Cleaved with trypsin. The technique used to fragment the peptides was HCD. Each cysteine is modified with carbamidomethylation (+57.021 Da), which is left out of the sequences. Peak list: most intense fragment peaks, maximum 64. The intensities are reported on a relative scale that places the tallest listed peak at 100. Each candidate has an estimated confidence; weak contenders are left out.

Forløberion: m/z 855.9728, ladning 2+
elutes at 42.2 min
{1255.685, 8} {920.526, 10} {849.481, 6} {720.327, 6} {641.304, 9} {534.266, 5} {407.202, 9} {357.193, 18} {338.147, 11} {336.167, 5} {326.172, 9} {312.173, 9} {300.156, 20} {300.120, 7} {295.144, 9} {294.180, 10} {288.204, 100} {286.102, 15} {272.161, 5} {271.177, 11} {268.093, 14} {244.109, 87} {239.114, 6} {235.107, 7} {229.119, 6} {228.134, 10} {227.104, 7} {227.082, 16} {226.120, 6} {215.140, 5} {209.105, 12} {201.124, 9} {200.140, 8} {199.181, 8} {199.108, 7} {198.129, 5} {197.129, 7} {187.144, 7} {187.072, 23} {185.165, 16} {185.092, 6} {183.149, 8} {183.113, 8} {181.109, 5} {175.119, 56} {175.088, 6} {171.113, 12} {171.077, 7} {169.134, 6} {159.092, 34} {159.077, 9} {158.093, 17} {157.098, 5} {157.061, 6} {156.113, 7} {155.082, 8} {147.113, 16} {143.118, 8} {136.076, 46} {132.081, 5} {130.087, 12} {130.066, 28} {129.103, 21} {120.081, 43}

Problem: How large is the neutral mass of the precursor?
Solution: Using (m/z − 1.00728) × 2, the mass is 1709.931 Da.

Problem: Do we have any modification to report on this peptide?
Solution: The answer is no.

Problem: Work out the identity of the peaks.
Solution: y1 at 175.119; y2 at 288.204; y7 at 849.481; y8 at 920.526; y11 at 1255.685; b2 at 244.109; b3 at 357.193; y1-NH3 at 158.093; y2-NH3 at 271.177; int(GL-CO) at 143.118; int(VP-CO) at 169.134; int(GL) at 171.113; int(HA-CO) at 181.109; int(VP) at 197.129; int(PT) at 199.108; int(LD-CO) at 201.124; int(HA) at 209.105; int(LD) at 229.119; int(AY) at 235.107; int(TH) at 239.114; int(PTH) at 336.167; int(PTHA) at 407.202; int(PTHAYA) at 641.304; imm. Y at 136.076; imm. W at 159.092

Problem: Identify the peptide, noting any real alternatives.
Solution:
1. WGLVPTHAYAVLDIR 0.99

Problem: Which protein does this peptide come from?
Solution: Calpain-7 (CAPN7, Q9Y6W3), residues 452 to 466.

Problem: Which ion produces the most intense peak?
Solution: Assignment for m/z 288.204: y2, i.e. the last 2 residues (IR), charge 1+.

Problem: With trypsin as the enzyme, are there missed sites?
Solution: No missed sites.

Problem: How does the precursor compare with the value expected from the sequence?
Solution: Calculation gives m/z 855.9699, hence an error of +3.3 ppm.